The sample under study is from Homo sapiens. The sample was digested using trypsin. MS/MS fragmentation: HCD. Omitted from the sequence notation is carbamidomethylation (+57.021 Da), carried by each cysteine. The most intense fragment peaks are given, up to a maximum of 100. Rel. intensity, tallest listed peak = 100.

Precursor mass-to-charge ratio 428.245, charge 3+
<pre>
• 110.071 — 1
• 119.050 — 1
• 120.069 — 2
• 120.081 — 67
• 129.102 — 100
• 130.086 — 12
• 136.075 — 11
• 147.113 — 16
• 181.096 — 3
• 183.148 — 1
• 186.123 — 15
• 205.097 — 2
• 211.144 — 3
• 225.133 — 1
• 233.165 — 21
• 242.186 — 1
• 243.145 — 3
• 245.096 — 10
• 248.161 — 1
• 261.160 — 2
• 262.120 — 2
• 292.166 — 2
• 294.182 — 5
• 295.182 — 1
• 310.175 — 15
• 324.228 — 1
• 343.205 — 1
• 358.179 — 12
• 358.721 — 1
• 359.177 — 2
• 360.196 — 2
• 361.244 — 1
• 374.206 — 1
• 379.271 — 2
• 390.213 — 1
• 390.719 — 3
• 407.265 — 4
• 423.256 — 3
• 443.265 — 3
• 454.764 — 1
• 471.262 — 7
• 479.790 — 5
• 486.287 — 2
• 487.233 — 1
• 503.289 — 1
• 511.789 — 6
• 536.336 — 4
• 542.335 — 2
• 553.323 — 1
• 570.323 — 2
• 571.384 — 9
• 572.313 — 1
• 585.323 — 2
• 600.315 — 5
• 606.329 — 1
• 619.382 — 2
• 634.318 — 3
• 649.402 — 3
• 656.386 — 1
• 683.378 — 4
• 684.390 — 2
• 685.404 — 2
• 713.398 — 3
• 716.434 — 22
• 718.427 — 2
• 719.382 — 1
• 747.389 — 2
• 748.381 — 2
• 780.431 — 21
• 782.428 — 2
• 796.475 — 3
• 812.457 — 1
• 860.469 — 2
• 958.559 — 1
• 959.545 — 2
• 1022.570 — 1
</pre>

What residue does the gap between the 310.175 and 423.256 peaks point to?
The observed gap, 113.081, agrees with the residue mass of leucine or isoleucine (L/I), 113.084.

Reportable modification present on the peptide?
Yes, this peptide carries oxidation on M7.

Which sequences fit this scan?
LFGGKPM[Oxidation]IIYK
ID confidence: confident, 99%

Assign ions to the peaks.
120.08  Imm-F
129.10  y1-H2O
130.09  y1-NH3
136.08  Imm-Y
147.11  y1
186.12  internal GK
205.10  internal FG
233.17  a2
243.15  b2-H2O
245.10  internal PM[Oxidation]
261.16  b2
262.12  internal FGG
292.17  b6-NH3^2
310.18  y2
358.18  internal PM[Oxidation]I
358.72  y6-CH4SO^2
390.21  internal FGGK
390.72  y6^2
423.26  y3
454.76  y7^2
471.26  internal PM[Oxidation]II
479.79  y9-CH4SO^2
511.79  y9^2
536.34  y4
553.32  y10-CH4SO^2
585.32  y10^2
619.38  y5-CH4SO
683.38  y5
716.43  y6-CH4SO
747.39  b7
780.43  y6
796.48  b8-CH4SO
860.47  b8
1022.57  y9